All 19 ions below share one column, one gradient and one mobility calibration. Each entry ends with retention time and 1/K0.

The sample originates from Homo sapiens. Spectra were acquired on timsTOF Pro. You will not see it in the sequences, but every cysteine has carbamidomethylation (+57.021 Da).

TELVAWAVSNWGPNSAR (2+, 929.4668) RT 80.8 min; 1/K0 = 1.114
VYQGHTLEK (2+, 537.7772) RT 13.5 min; 1/K0 = 0.883
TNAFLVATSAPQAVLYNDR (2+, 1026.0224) RT 76.8 min; 1/K0 = 1.199
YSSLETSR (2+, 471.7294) RT 19.0 min; 1/K0 = 0.814
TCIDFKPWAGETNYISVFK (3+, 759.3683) RT 82.8 min; 1/K0 = 0.917
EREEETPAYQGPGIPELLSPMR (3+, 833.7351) RT 74.8 min; 1/K0 = 0.940
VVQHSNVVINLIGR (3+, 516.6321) RT 52.8 min; 1/K0 = 0.775
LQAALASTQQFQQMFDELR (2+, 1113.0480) RT 93.6 min; 1/K0 = 1.204
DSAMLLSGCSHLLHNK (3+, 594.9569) RT 47.1 min; 1/K0 = 0.857
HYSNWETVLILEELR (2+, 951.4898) RT 86.2 min; 1/K0 = 1.167
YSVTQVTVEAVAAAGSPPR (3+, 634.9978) RT 68.7 min; 1/K0 = 0.958
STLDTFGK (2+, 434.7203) RT 32.2 min; 1/K0 = 0.805
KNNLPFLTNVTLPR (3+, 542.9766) RT 70.1 min; 1/K0 = 0.882
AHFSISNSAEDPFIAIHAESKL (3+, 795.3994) RT 69.3 min; 1/K0 = 1.026
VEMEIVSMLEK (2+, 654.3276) RT 76.3 min; 1/K0 = 0.955
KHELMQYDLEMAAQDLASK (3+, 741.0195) RT 66.0 min; 1/K0 = 0.906
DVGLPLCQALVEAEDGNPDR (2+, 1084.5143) RT 86.1 min; 1/K0 = 1.204
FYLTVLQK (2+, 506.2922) RT 61.6 min; 1/K0 = 0.862
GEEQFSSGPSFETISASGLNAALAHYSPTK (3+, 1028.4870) RT 82.4 min; 1/K0 = 1.079